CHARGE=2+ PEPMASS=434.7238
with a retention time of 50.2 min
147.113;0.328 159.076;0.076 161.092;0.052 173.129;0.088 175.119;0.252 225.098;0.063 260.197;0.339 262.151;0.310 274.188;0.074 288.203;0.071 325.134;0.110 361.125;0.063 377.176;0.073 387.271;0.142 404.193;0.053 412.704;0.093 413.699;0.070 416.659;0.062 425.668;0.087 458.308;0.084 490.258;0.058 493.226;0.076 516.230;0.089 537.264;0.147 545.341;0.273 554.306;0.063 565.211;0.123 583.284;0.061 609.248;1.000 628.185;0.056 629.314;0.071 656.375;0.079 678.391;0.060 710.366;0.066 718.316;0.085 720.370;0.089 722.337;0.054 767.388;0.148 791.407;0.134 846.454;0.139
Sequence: TGAELDIK, carrying a sodium ion in place of a proton (+21.982 Da) at an undetermined site
Posterior probability: 90%
Protein match: Microtubule-associated protein 1B (Map1b, P15205)
Location: 1229-1236
Protein's organism: Rattus norvegicus
Ion assignments: 147.113 [y1] | 260.197 [y2] | 710.366 [y6] | 767.388 [y7] | 159.076 [b2] | 609.248 [b6] | 722.337 [b7] | 493.226 [internal E(na)LDI]

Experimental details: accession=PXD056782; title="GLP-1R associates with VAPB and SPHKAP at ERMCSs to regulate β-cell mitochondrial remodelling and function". Sample: Rattus norvegicus. Sample details: material: beta cell line (insulinoma cells); extract: anti-FLAG co-immunoprecipitate, on-bead tryptic digest. Proteins were proteolysed with trypsin. Which instrument and fragmentation? Q Exactive and HCD.